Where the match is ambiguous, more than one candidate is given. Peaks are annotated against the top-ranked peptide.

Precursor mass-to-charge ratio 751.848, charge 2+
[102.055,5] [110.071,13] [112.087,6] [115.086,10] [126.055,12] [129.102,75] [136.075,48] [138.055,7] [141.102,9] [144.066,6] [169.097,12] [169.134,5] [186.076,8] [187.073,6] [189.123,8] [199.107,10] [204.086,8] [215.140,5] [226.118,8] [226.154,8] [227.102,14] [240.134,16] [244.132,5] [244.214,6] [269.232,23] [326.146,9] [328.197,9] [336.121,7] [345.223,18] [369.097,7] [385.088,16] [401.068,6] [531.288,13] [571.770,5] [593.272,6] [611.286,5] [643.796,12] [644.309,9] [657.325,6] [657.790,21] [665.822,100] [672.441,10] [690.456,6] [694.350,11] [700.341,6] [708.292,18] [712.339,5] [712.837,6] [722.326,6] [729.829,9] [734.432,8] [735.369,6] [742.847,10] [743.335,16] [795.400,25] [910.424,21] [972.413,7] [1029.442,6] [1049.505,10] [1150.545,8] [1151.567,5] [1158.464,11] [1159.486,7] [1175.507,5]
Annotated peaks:
189.12: y2
345.22: y3
531.29: y5
694.35: y6
795.40: y7
910.42: y8
665.82: y11 2+
336.12: b3
593.27: b5
708.29: b6
972.41: b8
1029.44: b9
1158.46: b10
657.79: b11 2+
328.20: y3-NH3
1049.51: y9-NH3
1150.55: y10-NH3
742.85: prec-H2O 2+
743.34: prec-NH3 2+
187.07: internal-GE
102.06: Imm-E
112.09: Imm-R-NH3
136.08: Imm-Y
Sequence: GDYTRDTYGERLG [near certain]
Mods: none
Molecular formula: C63H95N19O24
Share of listed intensity explained: 48%
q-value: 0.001
Species: Diaphorina citri
Measured neutral mass: 1501.681 Da
Residues whose order the peaks leave open: G1-D2, T4-R5, L12-G13

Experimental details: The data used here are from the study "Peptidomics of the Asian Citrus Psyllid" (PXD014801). The sample is from Diaphorina citri. Measurement was carried out with no protease digestion. Instrument = Orbitrap Fusion Lumos.